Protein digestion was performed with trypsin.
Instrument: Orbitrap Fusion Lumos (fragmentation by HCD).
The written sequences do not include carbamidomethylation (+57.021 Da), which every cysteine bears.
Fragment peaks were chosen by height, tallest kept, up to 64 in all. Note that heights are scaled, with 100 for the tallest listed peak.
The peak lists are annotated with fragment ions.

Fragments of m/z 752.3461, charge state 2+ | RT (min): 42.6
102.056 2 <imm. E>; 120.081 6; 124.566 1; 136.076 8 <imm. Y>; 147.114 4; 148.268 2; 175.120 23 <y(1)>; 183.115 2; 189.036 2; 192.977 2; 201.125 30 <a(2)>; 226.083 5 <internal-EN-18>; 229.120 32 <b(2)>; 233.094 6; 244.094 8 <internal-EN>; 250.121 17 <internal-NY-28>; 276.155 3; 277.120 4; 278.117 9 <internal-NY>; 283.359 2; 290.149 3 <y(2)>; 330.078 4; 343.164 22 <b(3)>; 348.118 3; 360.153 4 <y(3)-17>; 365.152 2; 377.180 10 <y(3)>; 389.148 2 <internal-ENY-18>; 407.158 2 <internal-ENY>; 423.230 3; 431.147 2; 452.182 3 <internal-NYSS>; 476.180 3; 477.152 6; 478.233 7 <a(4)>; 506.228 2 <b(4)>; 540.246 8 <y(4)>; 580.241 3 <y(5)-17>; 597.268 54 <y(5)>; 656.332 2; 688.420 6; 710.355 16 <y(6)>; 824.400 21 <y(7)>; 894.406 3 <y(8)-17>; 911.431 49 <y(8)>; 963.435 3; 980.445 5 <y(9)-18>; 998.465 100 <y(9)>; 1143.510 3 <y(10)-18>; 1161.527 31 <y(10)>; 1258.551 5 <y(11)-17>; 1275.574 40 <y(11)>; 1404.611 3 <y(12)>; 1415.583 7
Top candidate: VENYSSNIGYSDR
Estimated probability: 0.99
Modifications: none; Error: +9.2 ppm; Explained intensity: 88%; Backbone bonds with an ion: 12 of 12; Neutral mass: 1502.678 Da; Residues whose order the peaks leave open: none